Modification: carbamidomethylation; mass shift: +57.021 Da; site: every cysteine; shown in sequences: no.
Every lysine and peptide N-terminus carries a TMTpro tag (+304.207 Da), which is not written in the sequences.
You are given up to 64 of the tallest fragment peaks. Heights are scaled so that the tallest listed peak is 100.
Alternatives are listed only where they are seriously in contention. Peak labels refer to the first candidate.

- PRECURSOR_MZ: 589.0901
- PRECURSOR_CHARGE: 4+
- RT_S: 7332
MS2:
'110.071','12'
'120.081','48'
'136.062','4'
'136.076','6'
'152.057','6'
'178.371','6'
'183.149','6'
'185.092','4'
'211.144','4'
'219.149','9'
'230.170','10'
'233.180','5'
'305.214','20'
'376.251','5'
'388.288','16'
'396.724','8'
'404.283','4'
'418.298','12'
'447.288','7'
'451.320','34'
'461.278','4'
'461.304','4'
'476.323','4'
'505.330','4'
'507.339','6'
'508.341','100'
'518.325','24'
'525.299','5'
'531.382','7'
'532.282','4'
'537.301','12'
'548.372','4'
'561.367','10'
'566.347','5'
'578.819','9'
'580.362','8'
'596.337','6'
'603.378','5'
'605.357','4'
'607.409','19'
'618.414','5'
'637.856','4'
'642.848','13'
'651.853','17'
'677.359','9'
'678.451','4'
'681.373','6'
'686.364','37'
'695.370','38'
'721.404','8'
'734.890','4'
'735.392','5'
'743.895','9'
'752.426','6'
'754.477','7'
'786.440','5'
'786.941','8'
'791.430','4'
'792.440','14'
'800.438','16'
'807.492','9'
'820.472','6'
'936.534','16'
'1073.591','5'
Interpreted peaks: 451.320 y1 +K; 508.341 y2 +G; 607.409 y3 +V; 754.477 y4 +F; 418.298 b1 +I; 531.382 b2 +I; 678.451 b3 +F; 807.492 b4 +E; 936.534 b5 +E; 1073.591 b6 +H; 537.301 b6 2+; 651.853 b8 2+ +TQ; 695.370 b9 2+ +S; 743.895 b10 2+ +P; 800.438 b11 2+ +I; 578.819 b7-H2O 2+; 642.848 b8-H2O 2+; 686.364 b9-H2O 2+; 734.890 b10-H2O 2+; 791.430 b11-H2O 2+; 183.149 int. PI-CO; 185.092 int. SP; 211.144 int. PI; 110.071 imm. H; 120.081 imm. F; 305.214 tag ion; 735.392 b10-H2O 2+ M+1
Best hit: IIFEEHTQSPIFVGK
Assignment confidence: 50%
Other possibilities: IIFEEHTQSPLFVGK, probability 50%
Neutral mass: 2352.331 Da

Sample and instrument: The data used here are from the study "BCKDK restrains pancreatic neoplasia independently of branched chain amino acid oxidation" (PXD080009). Sample species: Mus musculus. Pancreas ground under liquid nitrogen, lysed with SDC, S-trap tryptic digestion, TMTpro 16-plex labelling, Fe-NTA phosphopeptide enrichment, nanoLC Orbitrap Fusion Lumos with FAIMS, DDA hrMS2. Recorded for this sample: material: pancreas tissue; extract: phosphopeptide enrichment (Fe-NTA). Enzyme used for proteolysis: trypsin. Note that the data were acquired on Orbitrap Fusion Lumos with HCD fragmentation.